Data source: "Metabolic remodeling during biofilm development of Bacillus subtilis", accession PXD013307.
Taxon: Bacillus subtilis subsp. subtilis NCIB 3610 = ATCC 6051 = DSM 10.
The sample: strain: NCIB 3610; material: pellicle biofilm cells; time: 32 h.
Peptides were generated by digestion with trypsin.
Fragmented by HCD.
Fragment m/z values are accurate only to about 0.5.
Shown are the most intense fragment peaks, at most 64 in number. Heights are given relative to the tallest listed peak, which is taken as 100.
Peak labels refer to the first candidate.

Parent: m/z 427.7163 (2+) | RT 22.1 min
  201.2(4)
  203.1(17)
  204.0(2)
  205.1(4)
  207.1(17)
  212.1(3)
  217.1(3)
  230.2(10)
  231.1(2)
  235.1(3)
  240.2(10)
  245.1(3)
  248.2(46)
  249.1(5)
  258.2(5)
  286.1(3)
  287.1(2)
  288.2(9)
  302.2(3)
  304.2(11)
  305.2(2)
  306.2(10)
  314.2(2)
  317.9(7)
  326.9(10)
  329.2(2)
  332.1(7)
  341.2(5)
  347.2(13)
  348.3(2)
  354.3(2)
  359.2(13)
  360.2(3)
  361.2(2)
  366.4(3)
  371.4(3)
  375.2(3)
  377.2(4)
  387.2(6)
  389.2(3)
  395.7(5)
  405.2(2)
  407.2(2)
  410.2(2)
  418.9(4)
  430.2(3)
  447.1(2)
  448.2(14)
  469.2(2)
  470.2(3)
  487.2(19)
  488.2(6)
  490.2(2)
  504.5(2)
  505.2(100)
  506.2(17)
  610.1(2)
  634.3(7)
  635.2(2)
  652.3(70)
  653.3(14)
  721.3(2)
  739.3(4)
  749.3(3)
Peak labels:
ion	m/z
y2 +TK	248.2
y3 +V	347.2
y4 +T	448.2
y5 +G	505.2
y6 +F	652.3
y6++	326.9
y7 +S	739.3
b2 +DS	203.1
y2-H2O	230.2
y3-H2O	329.2
y4-H2O	430.2
y5-H2O	487.2
y6-H2O	634.3
y7-H2O	721.3
b3-H2O	332.1
b4-H2O	389.2
b5-H2O	490.2
y5 iso1	506.2
y6-H2O iso1	635.2
y6 iso1	653.3
Potential peptides:
1. DSFGTVTK | 0.99
Molecular formula: C37H59N9O14; Theoretical neutral mass: 853.4181 Da; Precursor mass error: -0.1 ppm; Share of listed intensity explained: 66%; Protein: Cryptic catabolic NAD-specific glutamate dehydrogenase GudB (gudB, P50735); Position in protein: 276-283; Neutral mass: 853.418 Da; Order not shown by the fragments: T7-K8